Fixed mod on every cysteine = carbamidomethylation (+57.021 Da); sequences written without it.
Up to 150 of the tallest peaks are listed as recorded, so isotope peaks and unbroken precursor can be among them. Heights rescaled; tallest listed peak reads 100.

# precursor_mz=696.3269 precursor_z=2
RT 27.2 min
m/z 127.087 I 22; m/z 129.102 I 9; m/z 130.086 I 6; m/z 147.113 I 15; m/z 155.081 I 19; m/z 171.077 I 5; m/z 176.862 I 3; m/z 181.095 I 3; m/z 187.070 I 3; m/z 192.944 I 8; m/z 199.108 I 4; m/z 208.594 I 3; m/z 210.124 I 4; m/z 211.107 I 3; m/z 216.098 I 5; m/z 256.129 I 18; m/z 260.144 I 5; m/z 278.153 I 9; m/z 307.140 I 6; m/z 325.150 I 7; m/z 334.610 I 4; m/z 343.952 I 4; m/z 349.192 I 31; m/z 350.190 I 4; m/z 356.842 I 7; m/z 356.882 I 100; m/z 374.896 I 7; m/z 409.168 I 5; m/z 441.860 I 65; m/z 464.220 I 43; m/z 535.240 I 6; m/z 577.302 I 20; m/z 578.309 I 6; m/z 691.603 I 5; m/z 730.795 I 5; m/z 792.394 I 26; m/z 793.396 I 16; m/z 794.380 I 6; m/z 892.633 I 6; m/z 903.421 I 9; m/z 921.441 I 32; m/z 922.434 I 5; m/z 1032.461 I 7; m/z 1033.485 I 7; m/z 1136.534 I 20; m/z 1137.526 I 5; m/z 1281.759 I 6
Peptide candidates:
1. GPTSQESQLN(deam)AMK [0.99]
Modifications: deamidation on N10
Elemental formula: C56H94N16O23S
Share of listed intensity explained: 54%
From protein: Integrator complex subunit 12 (INTS12, Q96CB8)
Location: 434-446
Species: Homo sapiens
Observed mass: 1390.639 Da
Order not fixed by the main ion series: G1-P2, S4-Q5, S7-Q8
Fragment assignments: a2 = 127.087 | y1-H2O = 129.102 | y1-NH3 = 130.086 | y1 = 147.113 | b2 = 155.081 | internal N(deam)A = 187.070 | internal PT = 199.108 | internal SQ = 216.098 | b3 = 256.129 | y2-H2O = 260.144 | y2 = 278.153 | b4-H2O = 325.150 | y3 = 349.192 | y4 = 464.220 | y5 = 577.302 | y5 13C = 578.309 | y7 = 792.394 | y7 13C = 793.396 | y8-H2O = 903.421 | y8 = 921.441 | y9-NH3 = 1032.461 | y10 = 1136.534

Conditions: Source species: Homo sapiens. Proteins were cut into peptides with trypsin. The fragments were produced by HCD.